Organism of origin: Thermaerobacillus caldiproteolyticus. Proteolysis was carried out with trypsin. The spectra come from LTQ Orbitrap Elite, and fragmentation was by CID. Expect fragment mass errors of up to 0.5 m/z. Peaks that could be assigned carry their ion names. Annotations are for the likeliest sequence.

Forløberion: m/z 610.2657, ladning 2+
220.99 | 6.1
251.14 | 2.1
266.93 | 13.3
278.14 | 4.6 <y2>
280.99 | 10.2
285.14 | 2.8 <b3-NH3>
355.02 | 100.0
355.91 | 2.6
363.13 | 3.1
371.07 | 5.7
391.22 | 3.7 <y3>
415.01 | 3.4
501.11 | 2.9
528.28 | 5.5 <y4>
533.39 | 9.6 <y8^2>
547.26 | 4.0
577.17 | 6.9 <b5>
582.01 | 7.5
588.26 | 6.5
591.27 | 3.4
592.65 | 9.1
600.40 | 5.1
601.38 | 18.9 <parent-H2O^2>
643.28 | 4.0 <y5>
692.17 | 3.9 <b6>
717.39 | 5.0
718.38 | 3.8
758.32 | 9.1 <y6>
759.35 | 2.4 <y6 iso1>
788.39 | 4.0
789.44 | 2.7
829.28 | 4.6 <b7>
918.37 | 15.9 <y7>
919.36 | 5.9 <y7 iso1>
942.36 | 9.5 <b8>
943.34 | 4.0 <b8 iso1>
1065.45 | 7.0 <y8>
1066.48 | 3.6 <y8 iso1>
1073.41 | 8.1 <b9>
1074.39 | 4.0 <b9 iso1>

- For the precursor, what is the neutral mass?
  The neutral mass is 1218.517 Da, from (m/z − 1.00728) × 2.

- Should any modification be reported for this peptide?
  Yes, the peptide bears carbamidomethylation on C4.

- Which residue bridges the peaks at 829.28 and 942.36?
  They sit 113.08 apart, and that matches leucine or isoleucine (L/I) (residue mass 113.08).

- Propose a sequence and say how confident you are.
  GPFC(cam)DDHLMK
Match confidence: confident, 99%
Runners-up: none in contention

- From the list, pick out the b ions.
  b5, b6, b7, b8 and b9.

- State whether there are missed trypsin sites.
  No missed sites.

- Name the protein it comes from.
  Small ribosomal subunit protein uS19 (rpsS, A0A7W0C160), residues 8 to 17.

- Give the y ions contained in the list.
  y2, y3, y4, y5, y6, y7 and y8.